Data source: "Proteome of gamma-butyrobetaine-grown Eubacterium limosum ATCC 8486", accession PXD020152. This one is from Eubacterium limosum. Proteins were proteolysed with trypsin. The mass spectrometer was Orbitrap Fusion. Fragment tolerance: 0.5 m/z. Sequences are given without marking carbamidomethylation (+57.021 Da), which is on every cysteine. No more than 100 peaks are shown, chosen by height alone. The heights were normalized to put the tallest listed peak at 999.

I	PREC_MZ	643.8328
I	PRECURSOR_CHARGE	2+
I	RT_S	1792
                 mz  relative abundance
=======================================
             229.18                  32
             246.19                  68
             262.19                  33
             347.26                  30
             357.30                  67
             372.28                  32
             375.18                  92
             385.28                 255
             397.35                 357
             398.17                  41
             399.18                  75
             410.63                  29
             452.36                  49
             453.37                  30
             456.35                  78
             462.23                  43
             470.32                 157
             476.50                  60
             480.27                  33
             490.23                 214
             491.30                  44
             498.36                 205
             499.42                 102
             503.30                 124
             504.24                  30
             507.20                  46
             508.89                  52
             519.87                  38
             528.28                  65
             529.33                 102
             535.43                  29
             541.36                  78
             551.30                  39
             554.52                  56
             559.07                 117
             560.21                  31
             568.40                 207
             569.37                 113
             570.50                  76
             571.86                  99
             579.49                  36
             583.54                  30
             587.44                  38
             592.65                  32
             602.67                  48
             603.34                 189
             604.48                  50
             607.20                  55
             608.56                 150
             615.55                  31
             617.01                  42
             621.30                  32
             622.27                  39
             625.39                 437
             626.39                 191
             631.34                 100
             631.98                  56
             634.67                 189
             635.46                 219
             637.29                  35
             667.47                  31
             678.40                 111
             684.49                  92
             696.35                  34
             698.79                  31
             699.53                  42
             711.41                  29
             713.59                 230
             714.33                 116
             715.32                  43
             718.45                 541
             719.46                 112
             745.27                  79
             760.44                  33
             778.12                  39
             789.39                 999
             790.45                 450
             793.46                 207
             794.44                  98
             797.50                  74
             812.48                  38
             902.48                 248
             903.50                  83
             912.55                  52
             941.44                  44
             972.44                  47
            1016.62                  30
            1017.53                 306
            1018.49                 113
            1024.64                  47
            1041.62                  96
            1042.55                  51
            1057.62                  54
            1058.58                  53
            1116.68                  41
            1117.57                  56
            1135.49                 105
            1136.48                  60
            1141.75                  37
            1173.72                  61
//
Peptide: IGVDIADIDEAR (99%)
PTMs: none | Monoisotopic mass: 1285.6514 Da | Mass error: -0.3 ppm | Explained intensity: 49% | Bonds covered: 9 of 11 | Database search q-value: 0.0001 | Observed mass: 1285.651 Da | Stretches of unproven order: I1-G2, A11-R12
Matched peaks: y(2)-NH3+ at 229.18, y(2)+ at 246.19, y(3)+ at 375.18, b(4)+ at 385.28, a(5)+ at 470.32, b(5)-H2O+ at 480.27, y(4)+ at 490.23, y(4)+ iso1 at 491.30, b(5)+ at 498.36, a(6)+ at 541.36, b(6)-H2O+ at 551.30, y(10)++ at 559.07, b(6)+ at 569.37, y(5)+ at 603.34, y(5)+ iso1 at 604.48, parent-H2O++ at 634.67, b(7)+ at 684.49, y(6)+ at 718.45, y(6)+ iso1 at 719.46, y(7)+ at 789.39, y(7)+ iso1 at 790.45, b(8)+ at 797.50, y(8)+ at 902.48, y(8)+ iso1 at 903.50, b(9)+ at 912.55, y(9)+ at 1017.53, y(9)+ iso1 at 1018.49, b(10)+ at 1041.62, b(10)+ iso1 at 1042.55, y(10)+ at 1116.68